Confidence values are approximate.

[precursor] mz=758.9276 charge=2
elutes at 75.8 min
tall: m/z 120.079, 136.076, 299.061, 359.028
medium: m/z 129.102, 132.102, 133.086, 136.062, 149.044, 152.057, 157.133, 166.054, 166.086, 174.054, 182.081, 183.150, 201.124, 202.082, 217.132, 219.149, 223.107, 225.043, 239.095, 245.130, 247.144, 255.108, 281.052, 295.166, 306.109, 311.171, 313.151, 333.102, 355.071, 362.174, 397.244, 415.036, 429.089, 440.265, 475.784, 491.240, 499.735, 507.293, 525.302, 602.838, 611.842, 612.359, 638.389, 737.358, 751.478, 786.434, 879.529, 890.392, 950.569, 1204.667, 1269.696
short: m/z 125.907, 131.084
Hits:
#1 IPGGTVLLQAANSYL (high)
Precursor error: +7.2 ppm
Explained intensity: 24%
Bond coverage: 7 of 14
Neutral mass: 1515.841 Da
Residues the ladder does not order: I1-V6, A11-S13
Fragment matches:
136.08	Imm-Y
1204.67	b13-H2O
879.53	b9
638.39	b7
525.30	b6
751.48	b8
295.17	y2
950.57	b10
507.29	b6-H2O
132.10	y1
313.15	int(PGGT)
183.15	a2

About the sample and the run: Organism of origin: Homo sapiens. Conditions of this sample: strain: C1R.B*35:01; material: B-lymphoblastoid cells; genotype: transfected with HLA-B*35:01; treatment: uninfected; extract: HLA class I peptides immunopurified with W6/32 antibody; fraction: pool 2. No protease step here; the peptides were measured undigested. Recorded on Q Exactive.